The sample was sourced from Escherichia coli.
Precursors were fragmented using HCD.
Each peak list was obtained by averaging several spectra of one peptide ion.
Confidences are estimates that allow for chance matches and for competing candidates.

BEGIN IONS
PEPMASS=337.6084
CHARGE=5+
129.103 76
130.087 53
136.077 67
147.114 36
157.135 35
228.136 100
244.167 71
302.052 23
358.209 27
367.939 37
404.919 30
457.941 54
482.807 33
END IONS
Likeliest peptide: KAILRPIGSRHPNPK (90%)
Molecular formula: C75H130N26O18
Share of listed intensity explained: 65%
Backbone bonds with an ion: 5 of 14
Protein's organism: Escherichia coli
Residues the ladder does not order: K1-I3, L4-H11
Fragment assignments: 129.103 -> y1-H2O; 130.087 -> y1-NH3; 147.114 -> y1; 228.136 -> y4^2+; 244.167 -> y2; 358.209 -> y3; 457.941 -> y12^3+